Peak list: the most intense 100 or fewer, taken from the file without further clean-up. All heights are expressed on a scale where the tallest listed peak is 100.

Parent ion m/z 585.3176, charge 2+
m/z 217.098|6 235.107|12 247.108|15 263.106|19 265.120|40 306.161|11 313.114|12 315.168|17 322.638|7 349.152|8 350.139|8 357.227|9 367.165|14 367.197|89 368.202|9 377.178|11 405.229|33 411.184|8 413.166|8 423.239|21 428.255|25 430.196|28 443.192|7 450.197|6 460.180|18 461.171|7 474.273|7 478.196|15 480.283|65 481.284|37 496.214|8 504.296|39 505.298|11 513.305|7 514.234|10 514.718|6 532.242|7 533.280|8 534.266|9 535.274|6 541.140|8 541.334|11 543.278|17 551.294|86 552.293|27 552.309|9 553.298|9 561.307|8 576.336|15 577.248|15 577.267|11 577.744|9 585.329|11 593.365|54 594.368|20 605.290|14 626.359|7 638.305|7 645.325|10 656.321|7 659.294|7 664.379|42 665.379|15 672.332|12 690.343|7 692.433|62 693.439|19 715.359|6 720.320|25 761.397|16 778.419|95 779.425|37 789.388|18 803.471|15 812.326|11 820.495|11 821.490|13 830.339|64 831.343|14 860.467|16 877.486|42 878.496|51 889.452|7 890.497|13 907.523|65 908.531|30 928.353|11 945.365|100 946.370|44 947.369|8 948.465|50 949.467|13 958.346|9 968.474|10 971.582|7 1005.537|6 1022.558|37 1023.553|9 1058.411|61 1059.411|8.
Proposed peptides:
  FDSQVIIYGK (confidence 99%)
PTMs: none | Mass error: +6.7 ppm | Protein match: Phosphatidylinositol-3-phosphatase SAC1 (SACM1L, Q9NTJ5) | Species: Homo sapiens
Fragment matches:
y_3 367.197
y_4 480.283
y_5 593.365
y_6 692.433
y_7 820.495
y_8 907.523
y_9 1022.558
b_2 263.106
b_3 350.139
b_4 478.196
b_5 577.267
b_6 690.343
y_5-NH3 576.336
y_7-NH3 803.471
y_8-NH3 890.497
y_9-NH3 1005.537
b_4-H2O 460.180
b_4-NH3 461.171
b_6-H2O 672.332
b_8-H2O 948.465
a_2 235.107
a_4 450.197
SQV internal 315.168
DSQV internal 430.196
y_3+i 368.202
y_4+i 481.284
y_5+i 594.368
y_6+i 693.439
y_8+i 908.531
b_8-H2O+i 949.467
y_9+i 1023.553

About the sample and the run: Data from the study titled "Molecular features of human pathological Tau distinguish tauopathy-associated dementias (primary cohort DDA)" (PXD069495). Sample source (organism): Homo sapiens. Conditions of this sample: material: cerebral cortex; clinical group: Alzheimer disease; extract: sarkosyl-insoluble fraction. Digested with trypsin. Instrument = timsTOF Pro.